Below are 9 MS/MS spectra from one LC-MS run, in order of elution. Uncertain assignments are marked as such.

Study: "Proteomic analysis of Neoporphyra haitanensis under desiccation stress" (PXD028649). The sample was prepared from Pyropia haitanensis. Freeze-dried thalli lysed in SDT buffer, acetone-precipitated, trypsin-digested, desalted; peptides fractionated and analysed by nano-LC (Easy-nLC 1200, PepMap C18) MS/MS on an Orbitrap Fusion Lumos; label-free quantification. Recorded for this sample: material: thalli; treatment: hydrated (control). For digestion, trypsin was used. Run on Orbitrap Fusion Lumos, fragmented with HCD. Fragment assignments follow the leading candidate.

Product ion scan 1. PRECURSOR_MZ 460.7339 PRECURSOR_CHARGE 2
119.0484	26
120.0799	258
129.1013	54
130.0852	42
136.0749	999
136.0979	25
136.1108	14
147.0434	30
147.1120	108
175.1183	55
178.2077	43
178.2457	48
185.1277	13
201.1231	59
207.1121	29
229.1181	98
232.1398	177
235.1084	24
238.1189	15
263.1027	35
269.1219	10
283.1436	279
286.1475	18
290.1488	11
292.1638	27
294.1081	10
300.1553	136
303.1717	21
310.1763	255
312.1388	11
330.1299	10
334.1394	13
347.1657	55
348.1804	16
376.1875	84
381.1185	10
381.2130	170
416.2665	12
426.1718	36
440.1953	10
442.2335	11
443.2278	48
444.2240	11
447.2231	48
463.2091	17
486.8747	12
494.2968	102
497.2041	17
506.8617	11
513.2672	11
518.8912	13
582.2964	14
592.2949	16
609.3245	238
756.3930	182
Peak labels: 120.0799 imm F | 129.1013 y1-H2O | 130.0852 y1-NH3 | 136.0749 imm Y | 147.1120 y1 | 185.1277 internal IA | 201.1231 internal DI-CO | 207.1121 internal AY-CO | 229.1181 internal DI | 235.1084 internal AY | 263.1027 internal FD | 283.1436 a2 | 292.1638 y2-H2O | 300.1553 internal DIA | 310.1763 y2 | 376.1875 internal FDI | 381.2130 y3 | 447.2231 internal FDIA | 494.2968 y4 | 592.2949 y5-NH3 | 609.3245 y5 | 756.3930 y6
Hits:
* YFDIAYK selected as M+1 [0.99]
Formula: C46H62N8O12

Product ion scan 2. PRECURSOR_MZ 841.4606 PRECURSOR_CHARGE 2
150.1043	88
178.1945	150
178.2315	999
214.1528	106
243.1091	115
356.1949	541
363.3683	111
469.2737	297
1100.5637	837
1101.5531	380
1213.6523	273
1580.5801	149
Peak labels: 243.1091 internal NQ | 356.1949 b3 | 469.2737 b4 | 1100.5637 y10 | 1213.6523 y11
Hits:
* INQIIPENASVQDLK [0.60]
* AAAAALLDVVDPNNVTK [0.05]
Different peptides fit this precursor.

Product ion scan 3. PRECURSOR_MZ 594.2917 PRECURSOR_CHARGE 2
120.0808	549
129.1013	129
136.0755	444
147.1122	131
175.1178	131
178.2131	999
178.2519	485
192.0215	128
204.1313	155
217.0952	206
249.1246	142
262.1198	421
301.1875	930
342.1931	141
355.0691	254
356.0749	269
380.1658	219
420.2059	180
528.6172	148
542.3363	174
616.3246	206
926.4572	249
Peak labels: 120.0808 imm F | 129.1013 y1-H2O | 136.0755 imm Y | 147.1122 y1 | 204.1313 y2 | 262.1198 b2 | 301.1875 y3 | 616.3246 y6 | 926.4572 y8
Hits:
* FNYFSIDPGK [0.85]
Formula: C57H78N12O16

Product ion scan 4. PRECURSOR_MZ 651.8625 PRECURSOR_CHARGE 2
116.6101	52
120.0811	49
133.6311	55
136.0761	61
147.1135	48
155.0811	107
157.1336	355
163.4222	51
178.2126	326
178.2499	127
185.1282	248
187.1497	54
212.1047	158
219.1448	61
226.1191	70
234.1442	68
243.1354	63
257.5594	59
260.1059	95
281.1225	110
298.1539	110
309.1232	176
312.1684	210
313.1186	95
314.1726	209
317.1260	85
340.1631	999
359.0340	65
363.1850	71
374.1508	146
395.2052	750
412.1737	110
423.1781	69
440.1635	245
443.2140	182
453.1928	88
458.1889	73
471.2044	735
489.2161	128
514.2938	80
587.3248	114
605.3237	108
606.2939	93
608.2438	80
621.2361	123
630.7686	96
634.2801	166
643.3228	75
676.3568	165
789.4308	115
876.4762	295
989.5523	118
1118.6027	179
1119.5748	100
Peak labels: -
Hits: unassigned

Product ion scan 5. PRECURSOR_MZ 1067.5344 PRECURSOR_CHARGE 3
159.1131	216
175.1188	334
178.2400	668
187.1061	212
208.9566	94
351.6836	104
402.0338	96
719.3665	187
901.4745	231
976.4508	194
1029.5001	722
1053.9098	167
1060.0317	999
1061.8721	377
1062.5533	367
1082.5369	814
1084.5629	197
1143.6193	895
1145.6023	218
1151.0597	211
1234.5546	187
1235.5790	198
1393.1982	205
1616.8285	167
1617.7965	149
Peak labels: 159.1131 a2 | 175.1188 y1 | 187.1061 b2 | 719.3665 b15^2 | 901.4745 y8 | 1029.5001 b21^2 | 1060.0317 y20^2 | 1061.8721 prec-NH3^3 | 1082.5369 b11 | 1143.6193 y10 | 1234.5546 y24-NH3^2
Hits:
* SVITTTISAADAAGRFPSSSDLESVQGNIQR plus a sodium ion in place of a proton (+21.982 Da), site not determined [0.40]

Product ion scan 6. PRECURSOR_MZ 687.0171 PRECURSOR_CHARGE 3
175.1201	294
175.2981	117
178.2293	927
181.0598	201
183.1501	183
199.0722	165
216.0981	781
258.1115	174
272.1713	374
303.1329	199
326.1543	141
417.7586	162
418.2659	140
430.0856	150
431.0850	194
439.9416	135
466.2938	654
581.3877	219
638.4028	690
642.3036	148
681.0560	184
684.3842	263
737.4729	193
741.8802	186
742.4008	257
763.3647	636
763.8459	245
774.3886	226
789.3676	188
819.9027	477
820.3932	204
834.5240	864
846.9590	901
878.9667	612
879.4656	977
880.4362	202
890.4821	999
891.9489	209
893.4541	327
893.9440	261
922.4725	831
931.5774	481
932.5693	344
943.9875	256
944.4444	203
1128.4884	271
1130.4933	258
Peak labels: 175.1201 y1 | 199.0722 b2-NH3 | 216.0981 b2 | 303.1329 b3 | 466.2938 y9^2 | 581.3877 y5 | 638.4028 y6 | 737.4729 y7 | 834.5240 y8 | 878.9667 y16^2 | 879.4656 y16^2+i | 890.4821 y17-CH4SO^2 | 922.4725 y17^2 | 931.5774 y9 | 1128.4884 b10
Hits:
* SQSPIDVM[Oxidation]MTPPVGPLPVR plus a sodium ion in place of a proton (+21.982 Da), site not determined [0.25]
* SQSPIDVMM[Oxidation]TPPVGPLPVR plus a sodium ion in place of a proton (+21.982 Da), site not determined [0.15]
The doubt is over which residue is modified.

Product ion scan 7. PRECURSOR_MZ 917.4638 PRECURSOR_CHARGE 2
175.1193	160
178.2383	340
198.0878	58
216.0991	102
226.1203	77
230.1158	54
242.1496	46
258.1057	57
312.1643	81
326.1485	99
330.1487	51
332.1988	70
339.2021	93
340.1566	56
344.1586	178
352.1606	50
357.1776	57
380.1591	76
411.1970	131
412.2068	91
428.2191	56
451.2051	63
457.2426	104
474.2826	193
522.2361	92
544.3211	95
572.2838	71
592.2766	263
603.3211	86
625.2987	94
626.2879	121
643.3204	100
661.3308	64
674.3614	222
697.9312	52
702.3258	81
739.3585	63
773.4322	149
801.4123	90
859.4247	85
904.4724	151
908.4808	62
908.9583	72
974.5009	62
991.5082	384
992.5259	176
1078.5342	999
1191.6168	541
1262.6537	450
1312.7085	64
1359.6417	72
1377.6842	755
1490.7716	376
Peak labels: 175.1193 y1 | 198.0878 b2-H2O | 216.0991 b2 | 230.1158 internal TQ | 242.1496 internal QL | 326.1485 b3-H2O | 344.1586 b3 | 357.1776 internal QLD | 428.2191 internal QLDA | 457.2426 b4 | 474.2826 y4 | 603.3211 y5 | 625.2987 b6-H2O | 626.2879 b6-NH3 | 674.3614 y6 | 739.3585 b7-NH3 | 773.4322 y7 | 801.4123 y15-NH3^2 | 904.4724 y8 | 908.9583 prec-NH3^2 | 991.5082 y9 | 1078.5342 y10 | 1191.6168 y11 | 1262.6537 y12 | 1377.6842 y13 | 1490.7716 y14
Hits:
* NTQLDALSSMVAEGNKR [0.99]
Formula: C74H128N24O28S

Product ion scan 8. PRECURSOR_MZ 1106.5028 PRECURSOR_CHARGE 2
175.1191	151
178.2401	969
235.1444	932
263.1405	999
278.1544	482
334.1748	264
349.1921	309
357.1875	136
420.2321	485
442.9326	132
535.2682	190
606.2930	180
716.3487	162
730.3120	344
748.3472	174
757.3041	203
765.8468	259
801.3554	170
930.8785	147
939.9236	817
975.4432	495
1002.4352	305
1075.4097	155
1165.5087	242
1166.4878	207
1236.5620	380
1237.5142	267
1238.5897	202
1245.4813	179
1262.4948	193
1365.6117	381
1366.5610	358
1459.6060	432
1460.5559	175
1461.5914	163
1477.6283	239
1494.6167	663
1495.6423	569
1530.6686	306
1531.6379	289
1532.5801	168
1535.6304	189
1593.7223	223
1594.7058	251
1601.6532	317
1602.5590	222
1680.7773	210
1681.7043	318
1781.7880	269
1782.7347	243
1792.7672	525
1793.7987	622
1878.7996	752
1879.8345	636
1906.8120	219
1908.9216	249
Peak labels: 235.1444 a2 | 263.1405 b2 | 278.1544 y2 | 334.1748 b3 | 349.1921 y3 | 420.2321 y4 | 939.9236 y18^2 | 975.4432 y19^2 | 1002.4352 y10 | 1165.5087 y11 | 1494.6167 y14 | 1781.7880 y17 | 1792.7672 b17 | 1878.7996 y18
Hits:
* YVAPTSVEEAYMTAAADAAMK + a sodium ion in place of a proton (+21.982 Da) (site open) [0.40]

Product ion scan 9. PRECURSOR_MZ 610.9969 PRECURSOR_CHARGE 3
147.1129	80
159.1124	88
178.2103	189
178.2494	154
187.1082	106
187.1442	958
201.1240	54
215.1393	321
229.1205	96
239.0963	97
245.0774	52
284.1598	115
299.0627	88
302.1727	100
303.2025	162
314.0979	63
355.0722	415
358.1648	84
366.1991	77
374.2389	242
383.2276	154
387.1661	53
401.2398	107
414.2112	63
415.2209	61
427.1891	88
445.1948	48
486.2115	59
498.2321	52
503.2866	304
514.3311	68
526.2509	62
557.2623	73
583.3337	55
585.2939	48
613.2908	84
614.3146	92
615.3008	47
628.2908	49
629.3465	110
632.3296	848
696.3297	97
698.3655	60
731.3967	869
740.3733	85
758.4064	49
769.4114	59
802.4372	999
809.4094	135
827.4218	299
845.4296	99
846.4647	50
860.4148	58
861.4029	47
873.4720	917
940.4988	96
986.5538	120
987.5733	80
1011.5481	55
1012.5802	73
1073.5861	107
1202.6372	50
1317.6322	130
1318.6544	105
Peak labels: -
Hits: unknown